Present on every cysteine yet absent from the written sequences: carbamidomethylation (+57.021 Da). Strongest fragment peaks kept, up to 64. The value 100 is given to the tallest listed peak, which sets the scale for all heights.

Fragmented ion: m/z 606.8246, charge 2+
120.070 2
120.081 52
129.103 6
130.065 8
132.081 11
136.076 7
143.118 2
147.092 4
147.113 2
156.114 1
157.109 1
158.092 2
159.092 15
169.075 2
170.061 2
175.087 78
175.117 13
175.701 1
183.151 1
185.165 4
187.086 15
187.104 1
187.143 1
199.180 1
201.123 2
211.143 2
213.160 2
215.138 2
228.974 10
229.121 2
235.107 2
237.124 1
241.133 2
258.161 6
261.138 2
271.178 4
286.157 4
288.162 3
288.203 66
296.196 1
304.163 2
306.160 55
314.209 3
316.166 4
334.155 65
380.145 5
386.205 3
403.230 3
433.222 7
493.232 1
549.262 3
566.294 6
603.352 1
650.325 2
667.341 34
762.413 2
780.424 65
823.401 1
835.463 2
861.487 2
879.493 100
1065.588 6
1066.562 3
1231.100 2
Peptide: FWVITYDLR (prob. 0.99)
Mods: none
Molecular formula: C60H85N13O14
Error: +0.6 ppm
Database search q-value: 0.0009
Observed mass: 1211.635 Da
Order taken from the database: F1-W2
Fragment matches: 120.081 imm. F; 136.076 imm. Y; 157.109 y1-H2O; 158.092 y1-NH3; 159.092 imm. W; 175.117 y1; 185.165 internal VI-CO; 187.143 internal IT-CO; 213.160 internal VI; 215.138 internal IT; 258.161 internal WV-CO; 271.178 y2-NH3; 286.157 internal WV; 288.203 y2; 296.196 internal VIT-H2O; 306.160 a2; 314.209 internal VIT; 334.155 b2; 380.145 internal TYD; 386.205 y3-NH3; 403.230 y3; 433.222 b3; 493.232 internal ITYD; 549.262 y4-NH3; 566.294 y4; 667.341 y5; 762.413 y6-H2O; 780.424 y6; 861.487 y7-H2O; 879.493 y7

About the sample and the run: Conditions of this sample: organism: Metallosphaera javensis and Candidatus Micrarchaeota ARM-1; material: whole cells; treatment: co-culture with symbiont ARM-1. The peptides come from proteins digested with trypsin. Recorded with HCD fragmentation (instrument: Orbitrap Exploris 480).